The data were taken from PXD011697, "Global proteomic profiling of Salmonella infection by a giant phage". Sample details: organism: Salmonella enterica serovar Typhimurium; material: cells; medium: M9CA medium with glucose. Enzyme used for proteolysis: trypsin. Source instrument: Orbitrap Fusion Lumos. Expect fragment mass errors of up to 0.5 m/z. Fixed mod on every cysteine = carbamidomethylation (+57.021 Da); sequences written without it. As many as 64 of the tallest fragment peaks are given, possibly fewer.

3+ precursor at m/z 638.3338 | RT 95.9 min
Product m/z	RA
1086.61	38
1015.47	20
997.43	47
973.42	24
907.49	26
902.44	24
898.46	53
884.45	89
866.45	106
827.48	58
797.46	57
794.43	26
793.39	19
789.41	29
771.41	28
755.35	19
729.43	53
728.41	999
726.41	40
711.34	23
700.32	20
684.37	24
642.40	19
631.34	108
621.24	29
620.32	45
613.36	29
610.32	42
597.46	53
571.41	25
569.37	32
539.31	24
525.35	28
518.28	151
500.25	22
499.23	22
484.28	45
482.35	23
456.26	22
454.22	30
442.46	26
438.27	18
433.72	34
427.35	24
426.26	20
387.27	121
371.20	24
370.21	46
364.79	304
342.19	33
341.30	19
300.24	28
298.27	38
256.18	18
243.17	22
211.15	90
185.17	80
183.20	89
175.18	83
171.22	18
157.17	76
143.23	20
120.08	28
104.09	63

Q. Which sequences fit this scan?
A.
- ALIEGIEASMAVPLMPDR - firm, 99%

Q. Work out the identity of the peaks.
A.
mz,ion
104.09,imm. M
175.18,y1+
185.17,b2+
298.27,b3+
364.79,y6++
370.21,y3-NH3+
387.27,y3+
427.35,b4+
484.28,b5+
518.28,y4+
569.37,a6+
597.46,b6+
613.36,y5-H2O+
631.34,y5+
711.34,y6-NH3+
726.41,b7+
728.41,y6+
729.43,y6+ 13C
797.46,b8+
827.48,y7+
866.45,b9-H2O+
884.45,b9+
898.46,y8+
1015.47,b10+
1086.61,b11+

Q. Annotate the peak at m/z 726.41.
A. Peak at m/z 726.41, assigned b7+: the first 7 residues (ALIEGIE), charge 1+.